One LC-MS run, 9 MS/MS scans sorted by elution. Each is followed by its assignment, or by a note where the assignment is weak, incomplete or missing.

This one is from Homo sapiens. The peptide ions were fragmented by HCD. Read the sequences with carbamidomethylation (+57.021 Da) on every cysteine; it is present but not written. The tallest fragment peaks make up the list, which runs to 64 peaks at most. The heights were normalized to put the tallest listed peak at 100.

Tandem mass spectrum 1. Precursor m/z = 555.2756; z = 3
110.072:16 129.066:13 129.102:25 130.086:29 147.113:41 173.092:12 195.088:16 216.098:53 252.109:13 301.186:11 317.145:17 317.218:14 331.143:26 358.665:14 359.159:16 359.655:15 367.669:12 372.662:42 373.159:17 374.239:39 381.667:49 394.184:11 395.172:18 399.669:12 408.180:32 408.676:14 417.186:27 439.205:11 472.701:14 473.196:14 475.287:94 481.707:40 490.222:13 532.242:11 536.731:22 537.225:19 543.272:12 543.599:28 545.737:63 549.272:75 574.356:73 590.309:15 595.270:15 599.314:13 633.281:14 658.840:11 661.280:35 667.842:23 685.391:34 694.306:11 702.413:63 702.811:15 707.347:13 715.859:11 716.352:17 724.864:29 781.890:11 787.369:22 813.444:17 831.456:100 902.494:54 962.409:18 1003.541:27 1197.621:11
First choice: TNNHGHTAEQVTGGIK
Assignment confidence: 99%
Runners-up: nothing close
Mass error: -1.5 ppm
Bonds covered: 14 of 15
Peak assignments: immonium H (110.072); y1-H2O (129.102); y1-NH3 (130.086); y1 (147.113); TA internal (173.092); HG internal (195.088); b2 (216.098); NH internal (252.109); y3 (317.218); b6++ (331.143); b7-H2O++ (372.662); y4 (374.239); b7++ (381.667); b8-H2O++ (408.180); b8-NH3++ (408.676); b8++ (417.186); b9-H2O++ (472.701); b9-NH3++ (473.196); y5 (475.287); b9++ (481.707); b10-H2O++ (536.731); b10-NH3++ (537.225); b10++ (545.737); precursor-H2O+++ (549.272); y6 (574.356); y12-H2O++ (590.309); b11++ (595.270); y12++ (599.314); a6 (633.281); y13-H2O++ (658.840); b6 (661.280); y13++ (667.842); y7-NH3 (685.391); b14-NH3++ (694.306); y7 (702.413); b14++ (702.811); y14-H2O++ (715.859); y14-NH3++ (716.352); y14++ (724.864); y15++ (781.890); y8-H2O (813.444); y8 (831.456); y9 (902.494); b9 (962.409); y10 (1003.541); y12 (1197.621)

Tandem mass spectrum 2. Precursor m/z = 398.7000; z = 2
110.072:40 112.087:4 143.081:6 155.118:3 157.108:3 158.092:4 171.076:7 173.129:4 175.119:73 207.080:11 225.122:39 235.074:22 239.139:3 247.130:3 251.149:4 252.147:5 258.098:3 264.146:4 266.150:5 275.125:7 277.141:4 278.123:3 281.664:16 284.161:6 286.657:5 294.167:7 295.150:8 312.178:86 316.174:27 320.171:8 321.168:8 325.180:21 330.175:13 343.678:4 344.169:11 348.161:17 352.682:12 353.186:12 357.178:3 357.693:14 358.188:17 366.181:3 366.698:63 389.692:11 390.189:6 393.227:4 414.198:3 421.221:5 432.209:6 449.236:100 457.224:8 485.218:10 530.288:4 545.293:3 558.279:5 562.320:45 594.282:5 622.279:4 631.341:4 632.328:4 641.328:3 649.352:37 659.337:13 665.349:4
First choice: M(+15.99)SLHHR
Assignment confidence: 90%
Runners-up: nothing close
Mass error: +5.6 ppm
Bonds covered: 5 of 5
Peak assignments: immonium H (110.072); immonium R-NH3 (112.087); y1-H2O (157.108); y1-NH3 (158.092); b2-CH4SO (171.076); y1 (175.119); a2 (207.080); b2 (235.074); HH-CO internal (247.130); LH internal (251.149); HH internal (275.125); y4++ (281.664); b3-CH4SO (284.161); y2-H2O (294.167); y2-NH3 (295.150); y2 (312.178); y5-H2O++ (316.174); y5++ (325.180); b3 (348.161); precursor-CH4SO++ (366.698); precursor-H2O++ (389.692); b4-CH4SO (421.221); y3-NH3 (432.209); y3 (449.236); a4 (457.224); b4 (485.218); y4-NH3 (545.293); b5-CH4SO (558.279); y4 (562.320); a5 (594.282); b5 (622.279); y5-H2O (631.341); y5-NH3 (632.328); y5 (649.352)

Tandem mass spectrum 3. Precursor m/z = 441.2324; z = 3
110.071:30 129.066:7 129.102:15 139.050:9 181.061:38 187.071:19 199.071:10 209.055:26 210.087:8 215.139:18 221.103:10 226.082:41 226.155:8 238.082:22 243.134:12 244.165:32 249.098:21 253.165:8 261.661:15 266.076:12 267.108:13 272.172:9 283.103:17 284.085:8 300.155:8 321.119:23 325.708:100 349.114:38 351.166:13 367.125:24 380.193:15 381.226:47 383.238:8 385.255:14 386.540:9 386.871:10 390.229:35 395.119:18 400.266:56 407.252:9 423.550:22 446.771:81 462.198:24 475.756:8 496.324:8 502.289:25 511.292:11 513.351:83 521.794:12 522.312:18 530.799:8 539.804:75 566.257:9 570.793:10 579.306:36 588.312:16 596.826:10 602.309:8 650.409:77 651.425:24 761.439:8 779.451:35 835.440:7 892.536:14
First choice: ENGELEHIRPK
Assignment confidence: 99%
Runners-up: nothing close
Mass error: -2.4 ppm
Bonds covered: 9 of 10
Peak assignments: immonium H (110.071); y1-H2O (129.102); GE internal (187.071); EL-CO internal (215.139); b2-H2O (226.082); y2-H2O (226.155); EL internal (243.134); y2 (244.165); EH-H2O internal (249.098); EH internal (267.108); b3-H2O (283.103); b3-NH3 (284.085); GEL internal (300.155); y5++ (325.708); LEH internal (380.193); y6-H2O++ (381.226); y3-NH3 (383.238); y6++ (390.229); y3 (400.266); HIR internal (407.252); y7++ (446.771); y4-NH3 (496.324); y8-H2O++ (502.289); y8++ (511.292); y4 (513.351); y9-H2O++ (530.799); y9++ (539.804); y10-NH3++ (588.312); y10++ (596.826); y5 (650.409); y6-H2O (761.439); y6 (779.451); y7 (892.536)

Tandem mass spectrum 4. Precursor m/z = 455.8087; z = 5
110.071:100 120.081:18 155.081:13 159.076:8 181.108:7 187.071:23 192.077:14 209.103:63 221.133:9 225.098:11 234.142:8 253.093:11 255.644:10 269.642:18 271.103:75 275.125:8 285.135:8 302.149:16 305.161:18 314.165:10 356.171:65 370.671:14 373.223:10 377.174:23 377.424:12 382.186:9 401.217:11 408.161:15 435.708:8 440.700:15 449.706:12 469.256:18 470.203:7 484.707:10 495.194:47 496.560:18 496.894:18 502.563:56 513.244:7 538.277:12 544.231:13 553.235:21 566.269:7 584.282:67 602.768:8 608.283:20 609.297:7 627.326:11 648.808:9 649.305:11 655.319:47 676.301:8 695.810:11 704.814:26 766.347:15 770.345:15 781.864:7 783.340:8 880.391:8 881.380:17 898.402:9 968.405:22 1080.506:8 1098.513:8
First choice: AHFLDADPGFVHSDGTISHHD
Assignment confidence: 99%
Runners-up: nothing close
Mass error: -0.8 ppm
Bonds covered: 17 of 20
Peak assignments: immonium H (110.071); immonium F (120.081); PG internal (155.081); GT internal (159.076); a2 (181.108); DA internal (187.071); b2 (209.103); HS internal (225.098); y2-H2O (253.093); y2 (271.103); HH internal (275.125); HF internal (285.135); PGF internal (302.149); b3 (356.171); PGFV internal (401.217); y3 (408.161); b4 (469.256); y9++ (484.707); y4 (495.194); y14+++ (502.563); HFLD internal (513.244); PGFVH internal (538.277); y10-H2O++ (544.231); y10++ (553.235); b5-H2O (566.269); b5 (584.282); y11++ (602.768); y5 (608.283); a6 (627.326); b6 (655.319); y12++ (676.301); y13-H2O++ (695.810); y13++ (704.814); y7 (766.347); b7 (770.345); y8 (881.380); y9 (968.405)

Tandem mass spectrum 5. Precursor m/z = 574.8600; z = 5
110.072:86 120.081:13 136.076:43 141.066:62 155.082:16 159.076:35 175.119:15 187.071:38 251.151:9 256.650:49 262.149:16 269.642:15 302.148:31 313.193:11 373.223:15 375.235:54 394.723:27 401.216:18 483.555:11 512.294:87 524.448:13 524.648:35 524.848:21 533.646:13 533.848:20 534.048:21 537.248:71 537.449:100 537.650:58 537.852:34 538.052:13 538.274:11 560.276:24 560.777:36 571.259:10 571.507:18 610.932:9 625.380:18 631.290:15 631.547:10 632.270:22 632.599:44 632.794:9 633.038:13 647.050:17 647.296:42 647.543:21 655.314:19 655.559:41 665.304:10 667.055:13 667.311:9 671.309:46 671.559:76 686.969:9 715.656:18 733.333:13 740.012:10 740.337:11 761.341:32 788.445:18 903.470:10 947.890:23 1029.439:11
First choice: ADPGFVHSDGTISHHDMYDYLHLSR
Assignment confidence: 90%
Runners-up: nothing close
Mass error: -8.4 ppm
Bonds covered: 8 of 24
Peak assignments: immonium H (110.072); immonium F (120.081); immonium Y (136.076); a2 (159.076); y1 (175.119); b2 (187.071); y4++ (256.650); y2 (262.149); PGF internal (302.148); y5++ (313.193); y3 (375.235); y6++ (394.723); PGFV internal (401.216); y4 (512.294); y23^5 (537.650); y23^5 isotope (537.852); y23^5 2nd isotope (538.052); PGFVH internal (538.274); precursor-H2O^5 (571.259); y5 (625.380); y6 (788.445); y7 (903.470)

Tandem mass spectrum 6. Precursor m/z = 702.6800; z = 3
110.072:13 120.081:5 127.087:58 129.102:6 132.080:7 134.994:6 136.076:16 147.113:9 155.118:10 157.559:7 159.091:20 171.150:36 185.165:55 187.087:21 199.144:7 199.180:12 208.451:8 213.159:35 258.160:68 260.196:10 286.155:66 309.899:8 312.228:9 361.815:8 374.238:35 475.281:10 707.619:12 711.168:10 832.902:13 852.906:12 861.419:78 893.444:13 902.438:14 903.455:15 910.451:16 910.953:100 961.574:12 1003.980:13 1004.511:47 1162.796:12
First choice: VWVGTNNHGHTAEQ(+0.98)VTGGIK
Assignment confidence: 75%
Runners-up: VWVGTNN(+0.98)HGHTAEQVTGGIK, 10%; VWVGTN(+0.98)NHGHTAEQVTGGIK, 10%
The fragments leave the site open.
Peak assignments (first sequence): immonium H (110.072); y1-H2O (129.102); y1 (147.113); immonium W (159.091); a2 (258.160); y2 (260.196); b2 (286.155); y4 (374.238); y5 (475.281); y16++ (832.902); y17-NH3++ (852.906); y17++ (861.419); y18-NH3++ (902.438); y18++ (910.953); y19++ (1003.980); y10 (1004.511)

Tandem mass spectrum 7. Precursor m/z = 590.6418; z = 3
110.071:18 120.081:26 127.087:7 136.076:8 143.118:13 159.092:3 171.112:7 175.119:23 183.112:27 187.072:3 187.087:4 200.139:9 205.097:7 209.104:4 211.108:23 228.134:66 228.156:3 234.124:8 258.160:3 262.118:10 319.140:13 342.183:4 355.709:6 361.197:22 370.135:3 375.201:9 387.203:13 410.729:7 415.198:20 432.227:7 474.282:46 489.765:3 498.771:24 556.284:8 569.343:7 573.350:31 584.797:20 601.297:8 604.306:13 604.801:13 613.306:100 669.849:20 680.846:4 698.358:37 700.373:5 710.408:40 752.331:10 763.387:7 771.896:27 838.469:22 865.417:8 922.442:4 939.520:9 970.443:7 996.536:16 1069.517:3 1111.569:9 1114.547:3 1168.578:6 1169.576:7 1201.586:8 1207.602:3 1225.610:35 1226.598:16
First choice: LNFGIGGDGTQHVLWR
Assignment confidence: 99%
Runners-up: nothing close
Mass error: +1.5 ppm
Bonds covered: 14 of 15
Peak assignments: immonium H (110.071); immonium F (120.081); GI-CO internal (143.118); immonium W (159.092); GI internal (171.112); y1 (175.119); a2 (200.139); FG internal (205.097); b2-NH3 (211.108); b2 (228.134); NF-CO internal (234.124); NF internal (262.118); NFG internal (319.140); y5++ (355.709); y2 (361.197); b3 (375.201); b4-NH3 (415.198); b4 (432.227); y3 (474.282); y8-H2O++ (489.765); y8++ (498.771); y9++ (556.284); y4 (573.350); y10++ (584.797); y11-H2O++ (604.306); y11++ (613.306); y12++ (669.849); y13++ (698.358); y5 (710.408); y14-NH3++ (763.387); y14++ (771.896); y6 (838.469); y7 (939.520); y8 (996.536); y9 (1111.569); y10 (1168.578); y10 isotope (1169.576); y11-H2O (1207.602); y11 (1225.610)

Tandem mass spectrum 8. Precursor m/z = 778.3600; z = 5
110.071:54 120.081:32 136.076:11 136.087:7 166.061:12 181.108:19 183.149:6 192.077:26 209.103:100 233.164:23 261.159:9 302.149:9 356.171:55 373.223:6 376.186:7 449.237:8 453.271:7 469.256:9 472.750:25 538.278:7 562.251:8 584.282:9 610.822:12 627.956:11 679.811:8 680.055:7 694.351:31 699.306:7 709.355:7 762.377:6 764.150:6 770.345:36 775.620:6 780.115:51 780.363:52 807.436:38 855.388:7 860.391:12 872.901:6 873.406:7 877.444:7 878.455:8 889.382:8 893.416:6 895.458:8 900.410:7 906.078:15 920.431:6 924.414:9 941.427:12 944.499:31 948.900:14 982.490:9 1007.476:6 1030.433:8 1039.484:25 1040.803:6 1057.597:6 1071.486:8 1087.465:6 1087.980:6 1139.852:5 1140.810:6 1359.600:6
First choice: AHFLDADPGFVHSDGTISHHDMYDYLHLSRLGYT
Assignment confidence: 90%
Runners-up: nothing close
Mass error: -4.2 ppm
Bonds covered: 9 of 33
Peak assignments: immonium H (110.071); immonium F (120.081); immonium Y (136.076); a2 (181.108); b2 (209.103); PGF internal (302.149); b3 (356.171); FLD internal (376.186); b4 (469.256); PGFVH internal (538.278); b5 (584.282); y33^5 (764.150); b7 (770.345); b24+++ (889.382); b9 (924.414); b10 (1071.486)

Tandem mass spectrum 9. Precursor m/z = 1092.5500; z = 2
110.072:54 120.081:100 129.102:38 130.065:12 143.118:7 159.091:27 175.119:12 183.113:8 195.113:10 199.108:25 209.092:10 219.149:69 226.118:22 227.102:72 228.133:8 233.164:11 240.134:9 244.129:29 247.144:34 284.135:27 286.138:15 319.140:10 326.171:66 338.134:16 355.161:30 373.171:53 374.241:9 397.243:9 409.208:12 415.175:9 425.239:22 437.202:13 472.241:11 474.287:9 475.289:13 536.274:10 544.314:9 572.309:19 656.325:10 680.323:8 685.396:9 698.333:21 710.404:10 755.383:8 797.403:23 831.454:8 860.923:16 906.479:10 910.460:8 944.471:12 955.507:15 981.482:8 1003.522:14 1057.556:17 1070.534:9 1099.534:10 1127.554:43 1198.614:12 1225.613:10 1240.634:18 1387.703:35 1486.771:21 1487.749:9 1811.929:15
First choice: DKEPEVVFIGDSLVQLMHQ
Assignment confidence: 99%
Runners-up: nothing close
Mass error: -3.6 ppm
Bonds covered: 11 of 18
Peak assignments: immonium H (110.072); immonium F (120.081); VF-CO internal (219.149); b2-H2O (226.118); b2-NH3 (227.102); VQ internal (228.133); b2 (244.129); VF internal (247.144); y2 (284.135); IGD internal (286.138); PEV internal (326.171); b3-H2O (355.161); b3 (373.171); y3 (415.175); PEVV internal (425.239); PEVVF internal (572.309); b6-H2O (680.323); PEVVFI internal (685.396); b6 (698.333); y6 (755.383); b7 (797.403); y16++ (906.479); b8 (944.471); y8 (955.507); b9 (1057.556); y9 (1070.534); y10 (1127.554); y11 (1240.634); y12 (1387.703); y13 (1486.771); y16 (1811.929)